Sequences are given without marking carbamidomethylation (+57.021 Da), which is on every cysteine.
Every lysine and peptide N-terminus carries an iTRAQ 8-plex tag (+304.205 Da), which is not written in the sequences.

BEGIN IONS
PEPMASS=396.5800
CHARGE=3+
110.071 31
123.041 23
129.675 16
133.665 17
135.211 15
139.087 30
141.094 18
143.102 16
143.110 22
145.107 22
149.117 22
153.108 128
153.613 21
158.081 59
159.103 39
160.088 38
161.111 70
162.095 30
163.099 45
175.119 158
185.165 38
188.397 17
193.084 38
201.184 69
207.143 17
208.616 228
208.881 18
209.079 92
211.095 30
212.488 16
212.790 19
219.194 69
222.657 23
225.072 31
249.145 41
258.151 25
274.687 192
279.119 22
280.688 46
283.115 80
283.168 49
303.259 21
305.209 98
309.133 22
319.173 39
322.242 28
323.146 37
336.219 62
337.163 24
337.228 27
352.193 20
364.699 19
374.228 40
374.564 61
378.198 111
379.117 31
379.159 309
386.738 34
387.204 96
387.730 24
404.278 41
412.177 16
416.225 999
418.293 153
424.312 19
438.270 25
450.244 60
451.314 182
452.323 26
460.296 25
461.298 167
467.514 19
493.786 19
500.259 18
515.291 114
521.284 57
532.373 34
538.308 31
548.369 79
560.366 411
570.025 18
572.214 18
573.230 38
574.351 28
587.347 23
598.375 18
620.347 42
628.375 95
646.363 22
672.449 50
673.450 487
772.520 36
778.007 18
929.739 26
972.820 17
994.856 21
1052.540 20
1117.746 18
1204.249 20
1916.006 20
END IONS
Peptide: VGVLVPSGR [90%]
Share of listed intensity explained: 46% | Backbone bonds with an ion: 7 of 8 | Source protein: Ferredoxin--nitrite reductase, chloroplastic (PTTT1_LOCUS13892, A0A8J9SIH4) | Protein positions: 290-298 | Organism: Phaeodactylum tricornutum
Peak annotations:
160.088 → y3²⁺
175.119 → y1
208.616 → y4²⁺
249.145 → y5-H2O²⁺
258.151 → y5²⁺
305.209 → intact tag
319.173 → y3
404.278 → b1
416.225 → y4
461.298 → b2
515.291 → y5
532.373 → a3
560.366 → b3
628.375 → y6
673.450 → b4
772.520 → b5

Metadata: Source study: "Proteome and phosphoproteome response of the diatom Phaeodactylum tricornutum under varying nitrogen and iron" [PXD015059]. Taxon: Phaeodactylum tricornutum. Sample conditions: material: cells. The protease here was trypsin. Run on LTQ Orbitrap Velos.